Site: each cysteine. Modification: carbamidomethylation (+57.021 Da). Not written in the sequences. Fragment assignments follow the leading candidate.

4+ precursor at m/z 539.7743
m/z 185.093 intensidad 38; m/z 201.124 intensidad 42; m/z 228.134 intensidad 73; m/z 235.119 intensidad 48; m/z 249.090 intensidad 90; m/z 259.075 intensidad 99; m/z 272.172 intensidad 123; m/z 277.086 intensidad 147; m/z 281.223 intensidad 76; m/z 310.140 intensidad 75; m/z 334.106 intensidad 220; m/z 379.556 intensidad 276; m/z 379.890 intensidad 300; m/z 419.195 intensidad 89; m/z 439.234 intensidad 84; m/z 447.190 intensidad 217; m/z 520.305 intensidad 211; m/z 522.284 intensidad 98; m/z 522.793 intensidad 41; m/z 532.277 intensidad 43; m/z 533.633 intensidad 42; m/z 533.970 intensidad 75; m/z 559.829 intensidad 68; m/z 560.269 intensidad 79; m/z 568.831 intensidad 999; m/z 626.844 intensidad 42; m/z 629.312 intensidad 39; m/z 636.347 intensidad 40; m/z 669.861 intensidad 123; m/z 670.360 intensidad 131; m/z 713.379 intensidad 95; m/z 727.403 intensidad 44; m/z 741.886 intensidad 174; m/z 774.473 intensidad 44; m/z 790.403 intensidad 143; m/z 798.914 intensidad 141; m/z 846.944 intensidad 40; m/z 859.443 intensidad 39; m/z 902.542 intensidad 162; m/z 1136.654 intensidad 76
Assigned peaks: y8 (902.542) | y9++ (520.305) | y10 (1136.654) | y10++ (568.831) | y10+++ (379.556) | y12++ (669.861) | y13++ (713.379) | y14++ (741.886) | y15++ (798.914) | b2 (277.086) | b3 (334.106) | b4 (447.190) | b5 (560.269) | y4-NH3++ (201.124) | y10-H2O++ (559.829) | y15-NH3++ (790.403) | y16-NH3++ (846.944) | b2-H2O (259.075) | a2 (249.090) | a4 (419.195) | a5 (532.277) | internal-LN (228.134) | internal-PH (235.119) | y10+++ isotope (379.890) | y12++ isotope (670.360)
Assignment: M[+15.9949]EGLLNGSSDPHQSRLASIK
How sure: 99%
Other possibilities: none found
Mods: oxidation on M1
Elemental formula: C89H150N28O32S
From protein: Zinc finger protein 609 (ZNF609, O15014)
Protein positions: 770-789
Residues the ladder does not order: M1-E2, S9-D10, Q13-K20

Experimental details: Sample: Homo sapiens. Experimental condition: strain: U2OS; extract: His10-SUMO-2 conjugate purification (denaturing). The protease used was trypsin. Tandem mass spectra were obtained by HCD.